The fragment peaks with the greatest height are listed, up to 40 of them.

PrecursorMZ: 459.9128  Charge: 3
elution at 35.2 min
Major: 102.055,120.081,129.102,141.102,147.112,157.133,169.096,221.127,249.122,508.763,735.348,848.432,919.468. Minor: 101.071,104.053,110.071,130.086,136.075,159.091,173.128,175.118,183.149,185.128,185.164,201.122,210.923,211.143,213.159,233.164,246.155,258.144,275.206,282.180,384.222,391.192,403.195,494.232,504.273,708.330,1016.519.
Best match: TFIPALSDEEKK
Match confidence: very high
Modified residues: none | Formula: C62H100N14O21 | Monoisotopic mass: 1376.7187 Da | Mass error: -1.6 ppm | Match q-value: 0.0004 | Protein: Amine oxidase (LOC116304326, A0A6P8IRY0) | Position in protein: 298-309 | Observed mass: 1376.717 Da | Residues whose order the peaks leave open: T1-F2, S7-E10
Peak identities:
mz,ion
221.127,a2
120.081,imm F
249.122,b2
508.763,y9 2+
129.102,y1-H2O
169.096,int PA
919.468,y8
848.432,y7
735.348,y6
157.133,int AL-CO
141.102,int PA-CO
147.112,y1
102.055,imm E
130.086,y1-NH3
1016.519,y9
275.206,y2
183.149,int IP-CO
201.122,int LS
282.180,int IPA
173.128,int LS-CO
258.144,y4-H2O 2+
185.128,int AL
211.143,int IP

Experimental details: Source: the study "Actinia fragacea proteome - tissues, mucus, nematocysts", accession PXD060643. The specimen is from Actinia fragacea. The sample: extract: SDT buffer protein extract, trypsin digest. Digestion enzyme: trypsin. Tandem mass spectra were obtained on Q Exactive HF by means of HCD fragmentation.